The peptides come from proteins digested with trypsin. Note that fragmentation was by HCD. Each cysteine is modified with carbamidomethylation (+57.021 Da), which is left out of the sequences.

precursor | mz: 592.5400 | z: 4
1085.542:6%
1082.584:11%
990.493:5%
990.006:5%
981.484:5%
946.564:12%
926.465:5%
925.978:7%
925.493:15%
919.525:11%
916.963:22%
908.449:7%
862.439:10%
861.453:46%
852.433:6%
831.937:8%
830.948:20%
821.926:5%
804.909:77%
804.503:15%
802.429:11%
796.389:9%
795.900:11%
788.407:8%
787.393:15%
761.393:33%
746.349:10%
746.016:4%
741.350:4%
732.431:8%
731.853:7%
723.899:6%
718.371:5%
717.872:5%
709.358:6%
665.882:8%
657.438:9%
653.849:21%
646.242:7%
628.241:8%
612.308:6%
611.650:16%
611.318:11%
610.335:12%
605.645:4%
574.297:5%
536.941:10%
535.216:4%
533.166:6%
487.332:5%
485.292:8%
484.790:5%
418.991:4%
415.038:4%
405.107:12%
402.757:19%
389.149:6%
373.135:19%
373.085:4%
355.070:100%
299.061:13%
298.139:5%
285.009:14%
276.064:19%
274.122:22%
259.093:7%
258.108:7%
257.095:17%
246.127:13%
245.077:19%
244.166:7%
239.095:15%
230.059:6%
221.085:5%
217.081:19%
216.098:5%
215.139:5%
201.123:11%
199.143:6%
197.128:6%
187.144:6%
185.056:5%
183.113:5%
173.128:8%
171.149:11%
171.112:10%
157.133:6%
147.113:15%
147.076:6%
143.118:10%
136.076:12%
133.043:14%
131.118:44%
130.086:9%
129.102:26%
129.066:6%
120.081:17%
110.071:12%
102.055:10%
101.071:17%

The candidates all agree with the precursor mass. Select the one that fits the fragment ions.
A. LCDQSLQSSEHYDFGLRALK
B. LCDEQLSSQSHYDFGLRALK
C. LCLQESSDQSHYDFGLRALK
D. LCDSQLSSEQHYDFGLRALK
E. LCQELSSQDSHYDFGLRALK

Chosen: B (LCDEQLSSQSHYDFGLRALK).

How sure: confident
Peak identities: 147.113: y1 | 487.332: y4 | 657.438: y6 | 804.503: y7 | 402.757: y7²⁺ | 919.525: y8 | 1082.584: y9 | 610.335: y10²⁺ | 653.849: y11²⁺ | 717.872: y12²⁺ | 761.393: y13²⁺ | 804.909: y14²⁺ | 536.941: y14³⁺ | 861.453: y15²⁺ | 925.493: y16²⁺ | 990.006: y17²⁺ | 274.122: b2 | 389.149: b3 | 646.242: b5 | 129.102: y1-H2O | 130.086: y1-NH3 | 709.358: y12-NH3²⁺ | 795.900: y14-H2O²⁺ | 796.389: y14-NH3²⁺ | 852.433: y15-H2O²⁺ | 916.963: y16-NH3²⁺ | 981.484: y17-NH3²⁺ | 628.241: b5-H2O | 246.127: a2 | 373.135: DEQ internal | 405.107: CDE internal | 533.166: CDEQ internal | 101.071: immonium Q | 102.055: immonium E | 110.071: immonium H | 120.081: immonium F | 133.043: immonium C(cam) | 136.076: immonium Y | 718.371: y12²⁺ iso1